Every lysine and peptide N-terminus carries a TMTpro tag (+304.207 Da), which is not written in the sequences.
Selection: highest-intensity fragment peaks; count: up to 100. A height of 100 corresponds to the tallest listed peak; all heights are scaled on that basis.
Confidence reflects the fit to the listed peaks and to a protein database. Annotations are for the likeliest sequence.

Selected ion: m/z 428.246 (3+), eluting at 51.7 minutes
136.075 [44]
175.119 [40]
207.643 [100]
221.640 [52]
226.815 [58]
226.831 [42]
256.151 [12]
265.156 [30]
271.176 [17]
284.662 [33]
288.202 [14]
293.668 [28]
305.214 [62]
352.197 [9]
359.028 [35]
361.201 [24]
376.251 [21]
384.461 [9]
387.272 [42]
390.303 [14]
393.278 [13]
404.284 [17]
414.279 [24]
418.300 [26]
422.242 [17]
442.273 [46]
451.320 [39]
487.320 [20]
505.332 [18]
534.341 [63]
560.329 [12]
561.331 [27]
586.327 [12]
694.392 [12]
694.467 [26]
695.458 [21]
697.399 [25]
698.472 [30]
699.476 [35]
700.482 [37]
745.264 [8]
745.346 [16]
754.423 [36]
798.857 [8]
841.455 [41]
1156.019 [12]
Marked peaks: 175.119 = y1 +R, 288.202 = y2 +I, 387.272 = y3 +V, 534.341 = y4 +F, 697.399 = y5 +Y, 754.423 = y6 +G, 841.455 = y7 +S, 442.273 = b1 +H, 221.640 = b1^2+, 265.156 = b2^2+ +S, 586.327 = b3 +G, 293.668 = b3^2+, 271.176 = y2-NH3, 256.151 = b2-H2O^2+, 284.662 = b3-H2O^2+, 414.279 = a1, 422.242 = parent-H2O^3+, 136.075 = imm(Y), 305.214 = intact tag
Best hit: HSGYFVIR
Confidence: 99%
Other possibilities: -
Modifications: only the fixed ones
Elemental formula: C54[13C]7H92N14[15N]2O14
Monoisotopic mass: 1281.7154 Da
Intensity explained: 48%
Bonds covered: 7 of 7
Order not shown by the fragments: none

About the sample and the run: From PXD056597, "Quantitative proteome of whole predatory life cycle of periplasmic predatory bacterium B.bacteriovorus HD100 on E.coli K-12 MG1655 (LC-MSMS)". The sample was sourced from Bdellovibrio bacteriovorus HD100. Sample details: strain: HD100 and K-12 MG1655; material: cell pellet; genotype: wild type; medium: Ca/HEPES buffer. The digestion used trypsin. Recorded on Orbitrap Fusion Lumos.